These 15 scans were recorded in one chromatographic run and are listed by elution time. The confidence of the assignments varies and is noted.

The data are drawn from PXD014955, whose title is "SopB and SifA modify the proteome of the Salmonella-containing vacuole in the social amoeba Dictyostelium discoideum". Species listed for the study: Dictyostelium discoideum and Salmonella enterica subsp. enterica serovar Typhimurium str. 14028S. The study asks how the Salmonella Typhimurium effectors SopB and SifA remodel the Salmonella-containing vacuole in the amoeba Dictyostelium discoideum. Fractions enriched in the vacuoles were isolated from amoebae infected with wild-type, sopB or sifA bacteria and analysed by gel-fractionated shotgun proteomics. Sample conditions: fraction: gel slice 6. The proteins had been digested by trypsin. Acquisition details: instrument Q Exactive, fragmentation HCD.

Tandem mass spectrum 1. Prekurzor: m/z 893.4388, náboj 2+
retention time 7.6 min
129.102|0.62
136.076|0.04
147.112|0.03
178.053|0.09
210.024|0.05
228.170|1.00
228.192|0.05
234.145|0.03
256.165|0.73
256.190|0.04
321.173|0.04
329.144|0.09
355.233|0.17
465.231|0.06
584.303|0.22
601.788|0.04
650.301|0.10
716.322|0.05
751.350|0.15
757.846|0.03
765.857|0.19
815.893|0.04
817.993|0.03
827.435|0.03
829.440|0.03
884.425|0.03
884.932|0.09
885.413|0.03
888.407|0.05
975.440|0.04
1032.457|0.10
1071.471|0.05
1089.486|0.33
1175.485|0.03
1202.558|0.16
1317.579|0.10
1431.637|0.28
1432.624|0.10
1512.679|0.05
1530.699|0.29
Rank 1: [Carbamidomethyl]-VVVNDLGGSHTGQGSSSK
Estimated probability: 65%
Could also be: something unlisted (35%)
Annotated peaks: 129.102 = a(1), 147.112 = y(1), 228.170 = a(2), 234.145 = y(2), 256.165 = b(2), 321.173 = y(3), 329.144 = int(VND), 355.233 = b(3), 465.231 = y(5), 584.303 = b(5), 601.788 = y(13)++, 650.301 = y(7), 716.322 = y(15)++, 751.350 = y(8), 765.857 = y(16)++, 884.425 = parent-H2O++, 884.932 = parent-NH3++, 888.407 = y(9), 975.440 = y(10), 1032.457 = y(11), 1071.471 = y(12)-H2O, 1089.486 = y(12), 1202.558 = y(13), 1317.579 = y(14), 1431.637 = y(15), 1512.679 = y(16)-H2O, 1530.699 = y(16)

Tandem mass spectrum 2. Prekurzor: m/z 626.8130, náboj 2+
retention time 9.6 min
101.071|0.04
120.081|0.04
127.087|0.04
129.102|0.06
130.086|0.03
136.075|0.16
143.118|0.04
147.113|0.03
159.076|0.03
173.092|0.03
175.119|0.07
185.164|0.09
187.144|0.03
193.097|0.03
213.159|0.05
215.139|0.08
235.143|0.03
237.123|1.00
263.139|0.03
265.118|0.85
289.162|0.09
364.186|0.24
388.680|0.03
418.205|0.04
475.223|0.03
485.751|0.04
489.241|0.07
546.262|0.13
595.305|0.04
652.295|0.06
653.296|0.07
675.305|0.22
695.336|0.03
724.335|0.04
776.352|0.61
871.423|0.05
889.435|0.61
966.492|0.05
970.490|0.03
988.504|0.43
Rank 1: TYVLTEAE[Carbamidomethyl]GGR
Estimated probability: 55%
Could also be: TYVLTE[Carbamidomethyl]AEGGR (20%); something unlisted (25%)
The doubt is over which residue is modified.
Annotated peaks for the leading candidate: 136.075 = immonium Y, 175.119 = y(1), 185.164 = int(VL-CO), 187.144 = int(LT-CO), 213.159 = int(VL), 215.139 = int(LT), 235.143 = int(YV-CO), 237.123 = a(2), 263.139 = int(YV), 265.118 = b(2), 289.162 = y(3), 364.186 = b(3), 388.680 = y(7)++, 475.223 = y(4), 485.751 = y(9)-H2O++, 546.262 = y(5), 675.305 = y(6), 776.352 = y(7), 871.423 = y(8)-H2O, 889.435 = y(8), 970.490 = y(9)-H2O, 988.504 = y(9)

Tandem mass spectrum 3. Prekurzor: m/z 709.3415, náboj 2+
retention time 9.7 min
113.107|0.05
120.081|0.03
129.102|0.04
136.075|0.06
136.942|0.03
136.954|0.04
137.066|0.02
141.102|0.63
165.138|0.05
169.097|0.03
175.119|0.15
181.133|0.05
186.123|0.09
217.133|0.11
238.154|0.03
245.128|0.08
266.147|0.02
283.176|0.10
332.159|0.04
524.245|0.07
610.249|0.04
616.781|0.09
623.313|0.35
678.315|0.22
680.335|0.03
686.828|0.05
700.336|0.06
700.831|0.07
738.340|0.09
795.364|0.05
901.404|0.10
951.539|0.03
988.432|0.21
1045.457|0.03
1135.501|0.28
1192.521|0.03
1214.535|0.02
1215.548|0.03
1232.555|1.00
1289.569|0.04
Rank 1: [Carbamidomethyl]-KPFSYDVGYER
Estimated probability: 55%
Could also be: K[Carbamidomethyl]PFSYDVGYER (35%)
The doubt is over which residue is modified.
Protein's organism: Dictyostelium discoideum
Annotated peaks for the leading candidate: 120.081 = immonium F, 136.075 = immonium Y, 175.119 = y(1), 186.123 = b(1), 217.133 = int(PF-CO), 245.128 = int(PF), 266.147 = b(2)-NH3, 283.176 = b(2), 332.159 = b(5)-NH3++, 524.245 = y(4), 610.249 = int(PFSYD), 616.781 = y(10)++, 623.313 = y(5), 680.335 = b(5), 700.336 = parent-H2O++, 700.831 = parent-NH3++, 738.340 = y(6), 795.364 = b(6), 901.404 = y(7), 988.432 = y(8), 1135.501 = y(9), 1214.535 = y(10)-H2O, 1215.548 = y(10)-H2O 13C, 1232.555 = y(10)

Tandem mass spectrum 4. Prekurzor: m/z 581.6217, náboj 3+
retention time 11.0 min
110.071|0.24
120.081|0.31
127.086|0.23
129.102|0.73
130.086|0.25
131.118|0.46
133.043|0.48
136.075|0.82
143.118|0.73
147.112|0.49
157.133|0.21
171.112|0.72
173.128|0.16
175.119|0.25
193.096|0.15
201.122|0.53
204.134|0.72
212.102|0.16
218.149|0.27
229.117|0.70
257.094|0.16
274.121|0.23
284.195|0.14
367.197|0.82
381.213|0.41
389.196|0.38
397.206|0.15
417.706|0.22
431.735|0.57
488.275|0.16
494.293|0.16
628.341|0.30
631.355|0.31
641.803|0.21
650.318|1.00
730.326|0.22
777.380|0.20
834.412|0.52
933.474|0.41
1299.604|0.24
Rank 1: VALC[Carbamidomethyl]PNNN[Deamidated]EVHIYAK
Estimated probability: 35%
Could also be: VALC[Carbamidomethyl]PN[Deamidated]NNEVHIYAK (30%); VALC[Carbamidomethyl]PNN[Deamidated]NEVHIYAK (25%)
The doubt is over which residue is modified.
Protein's organism: Dictyostelium discoideum
Annotated peaks for the leading candidate: 110.071 = immonium H, 129.102 = y(1)-H2O, 130.086 = y(1)-NH3, 133.043 = immonium C(cam), 136.075 = immonium Y, 143.118 = a(2), 147.112 = y(1), 171.112 = b(2), 201.122 = y(2)-NH3, 212.102 = int(PN), 218.149 = y(2), 229.117 = int(EV), 274.121 = int(LC[Carbamidomethyl]), 284.195 = b(3), 381.213 = y(3), 494.293 = y(4), 631.355 = y(5), 641.803 = y(11)-NH3++, 650.318 = y(11)++

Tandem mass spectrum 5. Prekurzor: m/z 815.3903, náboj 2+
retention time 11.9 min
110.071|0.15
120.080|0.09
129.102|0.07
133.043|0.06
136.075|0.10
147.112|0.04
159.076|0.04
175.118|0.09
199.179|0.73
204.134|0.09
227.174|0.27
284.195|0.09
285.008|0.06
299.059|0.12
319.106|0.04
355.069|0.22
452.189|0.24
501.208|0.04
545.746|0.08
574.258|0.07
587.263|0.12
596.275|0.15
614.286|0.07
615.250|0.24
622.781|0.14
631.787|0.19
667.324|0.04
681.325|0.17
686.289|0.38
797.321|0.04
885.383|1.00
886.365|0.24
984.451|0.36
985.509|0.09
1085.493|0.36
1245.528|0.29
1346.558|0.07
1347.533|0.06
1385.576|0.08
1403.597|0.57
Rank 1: IIGTC[Carbamidomethyl]TVAQAYGGM[Dioxidation]R
Estimated probability: 85%
Could also be: something unlisted (15%)
Theoretical neutral mass: 1628.7651 Da
Intensity explained: 68%
Protein's organism: Dictyostelium discoideum
Annotated peaks: 133.043 = immonium C(cam), 136.075 = immonium Y, 159.076 = int(GT), 175.118 = y(1), 199.179 = a(2), 227.174 = b(2), 284.195 = b(3), 319.106 = int(GTC[Carbamidomethyl]), 452.189 = y(4), 615.250 = y(5), 686.289 = y(6), 797.321 = y(7)-NH3, 885.383 = y(8), 984.451 = y(9), 1085.493 = y(10), 1245.528 = y(11), 1385.576 = y(13)-H2O, 1403.597 = y(13)

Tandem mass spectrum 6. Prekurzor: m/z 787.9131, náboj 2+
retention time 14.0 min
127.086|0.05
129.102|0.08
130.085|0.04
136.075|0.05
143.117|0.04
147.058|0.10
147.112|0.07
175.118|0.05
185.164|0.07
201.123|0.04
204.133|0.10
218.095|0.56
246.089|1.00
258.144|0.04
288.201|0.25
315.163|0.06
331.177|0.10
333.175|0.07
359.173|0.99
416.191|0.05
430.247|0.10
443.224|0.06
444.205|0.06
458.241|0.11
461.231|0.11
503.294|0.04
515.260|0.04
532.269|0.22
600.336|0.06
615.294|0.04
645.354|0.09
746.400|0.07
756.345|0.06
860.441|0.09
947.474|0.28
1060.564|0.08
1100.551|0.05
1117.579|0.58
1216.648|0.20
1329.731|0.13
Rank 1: [Carbamyl]-MALVGLSNTLAQEGK
Estimated probability: 85%
Could also be: something unlisted (15%)
Theoretical neutral mass: 1573.8134 Da
Intensity explained: 88%
Protein's organism: Dictyostelium discoideum
Annotated peaks: 129.102 = y(1)-H2O, 130.085 = y(1)-NH3, 147.058 = a(1), 147.112 = y(1), 201.123 = int(LS), 204.133 = y(2), 218.095 = a(2), 246.089 = b(2), 258.144 = int(GLS), 315.163 = y(3)-H2O, 331.177 = a(3), 333.175 = y(3), 359.173 = b(3), 430.247 = a(4), 443.224 = y(4)-H2O, 444.205 = y(4)-NH3, 458.241 = b(4), 461.231 = y(4), 515.260 = b(5), 532.269 = y(5), 645.354 = y(6), 746.400 = y(7), 860.441 = y(8), 947.474 = y(9), 1060.564 = y(10), 1100.551 = y(11)-NH3, 1117.579 = y(11), 1216.648 = y(12), 1329.731 = y(13)

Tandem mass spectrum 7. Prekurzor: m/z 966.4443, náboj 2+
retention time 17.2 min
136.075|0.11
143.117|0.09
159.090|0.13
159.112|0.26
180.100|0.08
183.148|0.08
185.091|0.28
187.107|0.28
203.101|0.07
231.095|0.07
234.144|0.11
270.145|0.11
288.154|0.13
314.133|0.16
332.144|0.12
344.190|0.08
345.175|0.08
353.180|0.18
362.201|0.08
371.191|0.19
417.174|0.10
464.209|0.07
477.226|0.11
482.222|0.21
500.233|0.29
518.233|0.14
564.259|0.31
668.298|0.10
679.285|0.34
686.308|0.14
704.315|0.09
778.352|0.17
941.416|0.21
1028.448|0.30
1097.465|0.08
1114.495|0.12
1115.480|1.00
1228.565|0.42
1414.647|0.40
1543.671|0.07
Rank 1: SVTTEWISSYVN[Deamidated]SDQSK
Estimated probability: 99%
Theoretical neutral mass: 1930.8796 Da
Intensity explained: 86%
Protein's organism: Dictyostelium discoideum
Annotated peaks: 136.075 = immonium Y, 159.090 = immonium W, 159.112 = a(2), 185.091 = int(TT-H2O), 187.107 = b(2), 203.101 = int(TT), 231.095 = int(TE), 234.144 = y(2), 270.145 = b(3)-H2O, 288.154 = b(3), 314.133 = int(TTE-H2O), 332.144 = int(TTE), 344.190 = y(3)-H2O, 345.175 = y(3)-NH3, 362.201 = y(3), 371.191 = b(4)-H2O, 417.174 = int(TEW), 477.226 = y(4), 500.233 = b(5)-H2O, 564.259 = y(5), 679.285 = y(6), 686.308 = b(6)-H2O, 704.315 = b(6), 778.352 = y(7), 941.416 = y(8), 1028.448 = y(9), 1097.465 = y(10)-H2O, 1115.480 = y(10), 1228.565 = y(11), 1414.647 = y(12), 1543.671 = y(13)

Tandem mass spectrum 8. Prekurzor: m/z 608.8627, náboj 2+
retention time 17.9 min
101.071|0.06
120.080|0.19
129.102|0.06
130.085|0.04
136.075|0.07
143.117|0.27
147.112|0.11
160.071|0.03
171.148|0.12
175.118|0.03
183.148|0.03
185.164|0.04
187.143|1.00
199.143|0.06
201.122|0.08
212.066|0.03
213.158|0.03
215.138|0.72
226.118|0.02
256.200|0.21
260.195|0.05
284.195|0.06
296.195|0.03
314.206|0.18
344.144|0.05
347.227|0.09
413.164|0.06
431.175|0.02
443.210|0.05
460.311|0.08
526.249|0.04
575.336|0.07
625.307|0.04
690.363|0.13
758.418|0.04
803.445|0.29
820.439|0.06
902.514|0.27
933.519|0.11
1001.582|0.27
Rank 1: TLVVLDDLSIK via the M+1 peak
Estimated probability: 99%
Theoretical neutral mass: 1214.7122 Da
Intensity explained: 74%
Protein's organism: Dictyostelium discoideum
Annotated peaks: 129.102 = y(1)-H2O, 130.085 = y(1)-NH3, 147.112 = y(1), 171.148 = int(VV-CO), 185.164 = int(LV-CO), 187.143 = a(2), 199.143 = int(VV), 201.122 = int(LS), 213.158 = int(LV), 215.138 = b(2), 260.195 = y(2), 296.195 = b(3)-H2O, 314.206 = b(3), 344.144 = int(LDD), 347.227 = y(3), 431.175 = int(DDLS), 443.210 = int(VLDD), 460.311 = y(4), 575.336 = y(5), 690.363 = y(6), 803.445 = y(7), 902.514 = y(8), 1001.582 = y(9)

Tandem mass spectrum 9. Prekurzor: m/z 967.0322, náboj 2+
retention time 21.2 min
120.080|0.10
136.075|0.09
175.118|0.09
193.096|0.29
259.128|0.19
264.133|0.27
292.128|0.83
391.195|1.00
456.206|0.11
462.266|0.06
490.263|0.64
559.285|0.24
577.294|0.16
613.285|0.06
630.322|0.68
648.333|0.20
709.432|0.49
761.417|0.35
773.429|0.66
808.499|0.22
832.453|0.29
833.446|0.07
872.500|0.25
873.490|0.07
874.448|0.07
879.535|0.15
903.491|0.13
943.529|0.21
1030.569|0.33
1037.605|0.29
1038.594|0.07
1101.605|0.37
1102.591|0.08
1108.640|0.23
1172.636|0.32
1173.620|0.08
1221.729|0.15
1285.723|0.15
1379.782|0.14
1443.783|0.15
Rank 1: [Carbamidomethyl]-YAVVSALAASAVPALVM[Oxidation]AR
Estimated probability: 75%
Could also be: something unlisted (25%)
Annotated peaks: 136.075 = immonium Y, 175.118 = y(1), 193.096 = a(1), 264.133 = a(2), 292.128 = b(2), 391.195 = b(3), 462.266 = a(4), 490.263 = b(4), 559.285 = b(5)-H2O, 577.294 = b(5), 630.322 = b(6)-H2O, 648.333 = b(6), 709.432 = y(7)-CH4SO, 761.417 = b(7), 773.429 = y(7), 808.499 = y(8)-CH4SO, 832.453 = b(8), 872.500 = y(8), 879.535 = y(9)-CH4SO, 903.491 = b(9), 943.529 = y(9), 1030.569 = y(10), 1037.605 = y(11)-CH4SO, 1101.605 = y(11), 1108.640 = y(12)-CH4SO, 1172.636 = y(12), 1221.729 = y(13)-CH4SO, 1285.723 = y(13), 1443.783 = y(15)

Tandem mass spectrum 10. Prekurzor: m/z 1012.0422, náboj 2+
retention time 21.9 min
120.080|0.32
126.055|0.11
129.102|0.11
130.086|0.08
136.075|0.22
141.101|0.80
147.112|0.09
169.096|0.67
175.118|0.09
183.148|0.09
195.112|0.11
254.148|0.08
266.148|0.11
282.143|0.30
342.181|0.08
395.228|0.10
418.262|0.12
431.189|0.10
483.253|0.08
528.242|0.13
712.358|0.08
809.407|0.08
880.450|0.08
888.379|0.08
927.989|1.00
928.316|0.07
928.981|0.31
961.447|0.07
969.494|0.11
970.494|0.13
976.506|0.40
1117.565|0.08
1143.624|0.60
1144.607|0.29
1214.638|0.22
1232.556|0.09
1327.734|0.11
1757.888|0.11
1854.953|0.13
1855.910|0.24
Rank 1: APPPFADLAPSAS[Formyl]ILETGIK
Estimated probability: 25%
Could also be: APPPFADLAPS[Formyl]ASILETGIK (10%); something unlisted (65%)
The doubt is over which residue is modified.
Annotated peaks for the leading candidate: 120.080 = immonium F, 129.102 = y(1)-H2O, 130.086 = y(1)-NH3, 141.101 = a(2), 147.112 = y(1), 169.096 = b(2), 195.112 = int(PP), 266.148 = b(3), 342.181 = int(PPF), 418.262 = y(4), 431.189 = int(PFAD), 528.242 = int(PPFAD), 809.407 = b(8), 880.450 = b(9), 927.989 = y(18)++, 976.506 = y(19)++, 1117.565 = b(12)-H2O, 1143.624 = y(11), 1214.638 = y(12), 1327.734 = y(13), 1854.953 = y(18)

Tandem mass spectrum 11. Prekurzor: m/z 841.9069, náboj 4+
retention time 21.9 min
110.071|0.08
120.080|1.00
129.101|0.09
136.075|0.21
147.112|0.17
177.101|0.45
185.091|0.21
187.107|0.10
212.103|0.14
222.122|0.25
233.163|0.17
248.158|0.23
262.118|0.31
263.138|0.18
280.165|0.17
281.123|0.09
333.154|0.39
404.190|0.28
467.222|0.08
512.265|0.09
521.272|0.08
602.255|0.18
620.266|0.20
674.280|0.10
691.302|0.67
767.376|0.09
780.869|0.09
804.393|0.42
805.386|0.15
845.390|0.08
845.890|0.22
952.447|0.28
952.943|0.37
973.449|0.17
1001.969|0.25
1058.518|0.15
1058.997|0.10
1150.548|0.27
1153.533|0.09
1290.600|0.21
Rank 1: [Carbamidomethyl]-FQASEALFNPSLVDVEGGGVHEQLFDC[Carbamidomethyl]ITK
Estimated probability: 75%
Could also be: something unlisted (25%)
Annotated peaks: 110.071 = immonium H, 120.080 = immonium F, 129.101 = y(1)-H2O, 147.112 = y(1), 177.101 = a(1), 185.091 = int(PS), 212.103 = int(NP), 248.158 = y(2), 262.118 = int(FN), 333.154 = b(2), 404.190 = b(3), 512.265 = int(PSLVD), 521.272 = y(4), 602.255 = b(5)-H2O, 620.266 = b(5), 674.280 = b(6)-NH3, 691.302 = b(6), 767.376 = y(21)+++, 780.869 = y(14)++, 804.393 = b(7), 805.386 = y(22)+++, 845.390 = y(15)++, 952.447 = y(17)++, 952.943 = y(17)++ 13C, 1001.969 = y(18)++, 1058.518 = y(19)++, 1150.548 = y(21)++, 1153.533 = y(9), 1290.600 = y(10)

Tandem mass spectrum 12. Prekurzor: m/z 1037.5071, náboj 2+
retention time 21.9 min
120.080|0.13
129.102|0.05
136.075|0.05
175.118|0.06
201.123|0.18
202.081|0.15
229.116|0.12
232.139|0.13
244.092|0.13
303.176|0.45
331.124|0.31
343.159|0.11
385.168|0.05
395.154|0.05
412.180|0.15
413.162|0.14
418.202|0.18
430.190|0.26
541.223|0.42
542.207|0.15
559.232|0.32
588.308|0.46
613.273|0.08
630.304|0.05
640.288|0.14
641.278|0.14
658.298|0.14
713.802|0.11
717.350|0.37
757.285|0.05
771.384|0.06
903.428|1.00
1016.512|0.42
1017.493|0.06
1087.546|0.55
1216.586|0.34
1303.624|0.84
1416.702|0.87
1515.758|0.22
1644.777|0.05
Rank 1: EVSNEVLSEAIWEGLN[Deamidated]AGR
Estimated probability: 99%
Theoretical neutral mass: 2073.0015 Da
Intensity explained: 93%
Protein's organism: Dictyostelium discoideum
Annotated peaks: 175.118 = y(1), 201.123 = a(2), 202.081 = int(SN), 229.116 = b(2), 232.139 = y(2), 244.092 = int(NE), 303.176 = y(3), 331.124 = int(SNE), 343.159 = int(NEV), 412.180 = b(4)-H2O, 413.162 = b(4)-NH3, 418.202 = y(4), 430.190 = b(4), 541.223 = b(5)-H2O, 542.207 = b(5)-NH3, 559.232 = b(5), 588.308 = y(6), 630.304 = a(6), 640.288 = b(6)-H2O, 641.278 = b(6)-NH3, 658.298 = b(6), 717.350 = y(7), 771.384 = b(7), 903.428 = y(8), 1016.512 = y(9), 1087.546 = y(10), 1216.586 = y(11), 1303.624 = y(12), 1416.702 = y(13), 1515.758 = y(14)

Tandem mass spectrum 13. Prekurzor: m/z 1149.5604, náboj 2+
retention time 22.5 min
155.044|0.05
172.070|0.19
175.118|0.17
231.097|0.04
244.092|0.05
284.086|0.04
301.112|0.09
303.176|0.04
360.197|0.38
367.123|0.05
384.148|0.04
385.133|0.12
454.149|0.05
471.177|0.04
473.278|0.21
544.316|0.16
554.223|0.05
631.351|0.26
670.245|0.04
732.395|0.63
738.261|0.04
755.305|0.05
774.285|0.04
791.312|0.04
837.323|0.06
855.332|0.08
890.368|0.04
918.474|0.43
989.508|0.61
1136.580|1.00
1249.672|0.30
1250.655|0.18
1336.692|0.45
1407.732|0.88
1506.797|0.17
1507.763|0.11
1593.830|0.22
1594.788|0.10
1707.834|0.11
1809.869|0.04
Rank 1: GNETSTNSVASIFAWTSALGQR via the M+1 peak
Estimated probability: 99%
Theoretical neutral mass: 2296.1084 Da
Intensity explained: 87%
Protein's organism: Dictyostelium discoideum
Annotated peaks: 155.044 = b(2)-NH3, 172.070 = b(2), 175.118 = y(1), 231.097 = int(ET), 244.092 = int(NE), 284.086 = b(3)-NH3, 301.112 = b(3), 303.176 = y(2), 360.197 = y(3), 384.148 = b(4)-H2O, 385.133 = b(4)-NH3, 471.177 = b(5)-H2O, 473.278 = y(4), 544.316 = y(5), 631.351 = y(6), 732.395 = y(7), 774.285 = b(8)-NH3, 791.312 = b(8), 918.474 = y(8), 989.508 = y(9), 1136.580 = y(10), 1249.672 = y(11), 1336.692 = y(12), 1407.732 = y(13), 1506.797 = y(14), 1593.830 = y(15)

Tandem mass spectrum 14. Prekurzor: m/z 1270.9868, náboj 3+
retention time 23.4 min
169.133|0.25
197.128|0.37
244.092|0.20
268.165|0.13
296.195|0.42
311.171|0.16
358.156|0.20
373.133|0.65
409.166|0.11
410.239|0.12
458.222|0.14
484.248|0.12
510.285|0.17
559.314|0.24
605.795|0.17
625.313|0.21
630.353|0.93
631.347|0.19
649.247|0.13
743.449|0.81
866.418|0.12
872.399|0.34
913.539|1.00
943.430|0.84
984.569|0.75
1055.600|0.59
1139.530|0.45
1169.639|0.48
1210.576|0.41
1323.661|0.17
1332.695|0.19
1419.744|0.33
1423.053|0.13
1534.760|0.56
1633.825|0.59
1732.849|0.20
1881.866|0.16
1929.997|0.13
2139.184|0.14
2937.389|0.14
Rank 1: DQEIKEEAPVAIEDLSNPVVVDSYNAAGIIANNAIK via the M+1 peak
Estimated probability: 90%
Theoretical neutral mass: 3808.9371 Da
Intensity explained: 90%
Protein's organism: Dictyostelium discoideum
Annotated peaks: 169.133 = int(PV-CO), 197.128 = int(PV), 244.092 = b(2), 268.165 = int(APV), 296.195 = int(PVV), 311.171 = int(NPV), 358.156 = int(IED), 373.133 = b(3), 458.222 = int(KEEA), 510.285 = int(PVAIE), 559.314 = y(5), 605.795 = b(11)++, 625.313 = int(PVAIED), 630.353 = y(6), 743.449 = y(7), 872.399 = b(7), 913.539 = y(9), 943.430 = b(8), 984.569 = y(10), 1055.600 = y(11), 1139.530 = b(10), 1169.639 = y(12), 1210.576 = b(11), 1323.661 = b(12), 1332.695 = y(13), 1419.744 = y(14), 1534.760 = y(15), 1633.825 = y(16), 1881.866 = b(17), 2937.389 = b(28)-NH3

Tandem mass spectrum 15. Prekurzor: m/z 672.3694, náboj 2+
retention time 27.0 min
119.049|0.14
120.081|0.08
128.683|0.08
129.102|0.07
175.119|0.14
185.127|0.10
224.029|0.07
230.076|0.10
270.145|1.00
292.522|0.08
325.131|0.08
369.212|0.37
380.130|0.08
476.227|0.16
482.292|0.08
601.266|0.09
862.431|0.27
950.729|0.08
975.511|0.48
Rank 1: [Formyl]-AIGVLSSLVWDR
Estimated probability: 40%
Could also be: something unlisted (60%)
Annotated peaks: 175.119 = y(1), 185.127 = a(2), 270.145 = b(3), 369.212 = b(4), 476.227 = y(3), 482.292 = b(5), 862.431 = y(7), 975.511 = y(8)